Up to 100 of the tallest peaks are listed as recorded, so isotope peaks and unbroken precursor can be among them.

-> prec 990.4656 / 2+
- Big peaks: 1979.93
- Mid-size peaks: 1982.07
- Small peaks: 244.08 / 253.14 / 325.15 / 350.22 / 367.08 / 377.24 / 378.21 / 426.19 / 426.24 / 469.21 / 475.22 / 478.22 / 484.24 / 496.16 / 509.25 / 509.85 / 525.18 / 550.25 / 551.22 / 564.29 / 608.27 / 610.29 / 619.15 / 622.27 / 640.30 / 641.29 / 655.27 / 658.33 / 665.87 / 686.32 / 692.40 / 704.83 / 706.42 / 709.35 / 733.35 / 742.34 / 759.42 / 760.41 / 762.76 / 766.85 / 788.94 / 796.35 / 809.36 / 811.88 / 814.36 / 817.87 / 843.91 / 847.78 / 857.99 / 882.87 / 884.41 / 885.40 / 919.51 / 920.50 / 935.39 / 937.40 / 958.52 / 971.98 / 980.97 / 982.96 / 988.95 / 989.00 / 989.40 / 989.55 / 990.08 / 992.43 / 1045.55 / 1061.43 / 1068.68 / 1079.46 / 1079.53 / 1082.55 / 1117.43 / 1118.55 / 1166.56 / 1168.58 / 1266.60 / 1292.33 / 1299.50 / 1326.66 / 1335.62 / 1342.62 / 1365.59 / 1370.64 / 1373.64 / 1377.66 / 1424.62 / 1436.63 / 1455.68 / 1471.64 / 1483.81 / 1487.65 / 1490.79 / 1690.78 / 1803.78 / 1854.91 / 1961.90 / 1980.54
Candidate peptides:
  K[hydroxyisobutyryl]YDGYTSC[Carbamidomethyl]PLVTGYNR, tentative, 40%
Precursor neutral mass: 1978.917 Da
Annotation: 378.21 b2 | 475.22 b3-H2O | 509.25 y4 | 550.25 b4 | 610.29 y5 | 709.35 y6 | 796.35 b6-H2O | 814.36 b6 | 919.51 y8 | 1061.43 b8 | 1079.53 y9 | 1166.56 y10 | 1370.64 b11 | 1979.93 prec

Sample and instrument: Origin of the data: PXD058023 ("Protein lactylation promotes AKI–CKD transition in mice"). The sample originates from Mus musculus. Recorded for this sample: material: kidney. Peptides were produced with trypsin as the protease. Instrument: timsTOF Pro. Processing: isotope clusters collapsed and converted to charge 1; other peaks left as measured.